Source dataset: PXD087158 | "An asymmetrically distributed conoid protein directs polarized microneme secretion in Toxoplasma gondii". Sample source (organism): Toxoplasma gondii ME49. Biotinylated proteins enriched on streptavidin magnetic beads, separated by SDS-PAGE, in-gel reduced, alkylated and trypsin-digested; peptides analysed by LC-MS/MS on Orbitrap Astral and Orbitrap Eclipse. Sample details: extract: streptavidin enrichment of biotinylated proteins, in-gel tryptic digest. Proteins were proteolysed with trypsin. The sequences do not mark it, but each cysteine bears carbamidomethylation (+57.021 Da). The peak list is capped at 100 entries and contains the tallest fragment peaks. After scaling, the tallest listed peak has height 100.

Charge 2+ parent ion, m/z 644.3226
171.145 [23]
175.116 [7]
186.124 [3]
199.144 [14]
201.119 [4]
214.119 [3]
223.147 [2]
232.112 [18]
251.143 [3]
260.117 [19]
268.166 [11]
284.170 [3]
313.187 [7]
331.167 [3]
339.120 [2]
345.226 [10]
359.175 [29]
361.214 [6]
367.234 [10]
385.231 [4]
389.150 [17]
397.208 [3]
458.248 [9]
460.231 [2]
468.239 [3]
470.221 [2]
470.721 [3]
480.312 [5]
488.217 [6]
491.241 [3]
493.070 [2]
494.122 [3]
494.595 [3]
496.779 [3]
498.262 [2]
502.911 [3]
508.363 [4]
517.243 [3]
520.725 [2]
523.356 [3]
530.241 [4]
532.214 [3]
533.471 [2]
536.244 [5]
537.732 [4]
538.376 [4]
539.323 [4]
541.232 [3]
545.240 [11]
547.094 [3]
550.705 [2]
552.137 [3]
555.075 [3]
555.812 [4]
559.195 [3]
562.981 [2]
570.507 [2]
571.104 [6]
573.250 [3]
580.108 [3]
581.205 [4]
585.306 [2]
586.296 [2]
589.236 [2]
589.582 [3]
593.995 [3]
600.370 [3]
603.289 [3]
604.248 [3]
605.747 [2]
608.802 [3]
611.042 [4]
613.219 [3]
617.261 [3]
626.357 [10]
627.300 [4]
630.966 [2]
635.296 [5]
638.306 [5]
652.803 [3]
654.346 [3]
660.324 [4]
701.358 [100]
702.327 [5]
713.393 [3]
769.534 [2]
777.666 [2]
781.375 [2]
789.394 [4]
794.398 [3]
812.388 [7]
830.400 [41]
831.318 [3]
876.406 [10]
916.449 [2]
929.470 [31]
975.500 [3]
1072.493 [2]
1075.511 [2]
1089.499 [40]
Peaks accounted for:
- y3, 345.226
- y7, 701.358
- y8, 830.400
- y9, 929.470
- y10, 1089.499
- b2, 199.144
- b3, 359.175
- b4, 458.248
- y6-H2O, 586.296
- y8-H2O, 812.388
- y10-H2O(2+), 536.244
- internal CVE, 389.150
- internal PSGDL, 470.221
- internal VCVE, 488.217
Proposed peptides: {"VVCVEPSGDLGR": 0.99}
Modifications: only the fixed ones
Chemical formula: C53H90N16O19S
Backbone bonds with an ion: 5 of 11
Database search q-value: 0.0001
Organism: Toxoplasma gondii
Precursor neutral mass: 1286.631 Da
Order not shown by the fragments: P6-D9, L10-R12